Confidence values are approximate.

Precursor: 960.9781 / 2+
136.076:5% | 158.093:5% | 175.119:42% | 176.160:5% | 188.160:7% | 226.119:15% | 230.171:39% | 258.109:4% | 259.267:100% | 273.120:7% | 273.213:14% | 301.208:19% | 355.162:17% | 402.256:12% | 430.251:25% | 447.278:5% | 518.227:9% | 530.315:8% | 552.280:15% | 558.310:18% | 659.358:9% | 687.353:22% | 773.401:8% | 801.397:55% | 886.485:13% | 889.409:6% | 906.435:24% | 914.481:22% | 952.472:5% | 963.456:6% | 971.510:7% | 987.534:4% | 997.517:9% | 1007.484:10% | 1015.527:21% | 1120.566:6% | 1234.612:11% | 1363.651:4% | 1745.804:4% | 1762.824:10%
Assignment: (+229.16)-AEQENITPQEYVDR
Certainty: 99%
Modified residues: a TMT 6/10/11-plex tag on the N-terminus
Elemental formula: C79[13C]4H130N21[15N]O30
Calculated monoisotopic mass: 1919.9428 Da
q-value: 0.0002
Assignments:
136.076,immonium Y
158.093,y1-NH3
175.119,y1
226.119,internal PQ
230.171,cleaved tag
258.109,internal EQ
273.120,y2-NH3
273.213,a1
301.208,b1
355.162,internal PQE
402.256,a2
430.251,b2
518.227,internal PQEY
530.315,a3
552.280,y4
558.310,b3
659.358,a4
687.353,b4
773.401,a5
801.397,b5
886.485,a6
889.409,y7-NH3
906.435,y7
914.481,b6
952.472,p-NH3²⁺
987.534,a7
997.517,b7-H2O
1007.484,y8
1015.527,b7
1120.566,y9
1234.612,y10
1363.651,y11

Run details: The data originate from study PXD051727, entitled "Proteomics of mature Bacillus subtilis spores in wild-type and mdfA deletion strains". The sample is from Bacillus subtilis PY79. The sample: strain: PY79; material: mature spores; extract: high pH reversed-phase peptide fraction; fraction: 1. enzyme=trypsin. Note that the instrument was Orbitrap Fusion.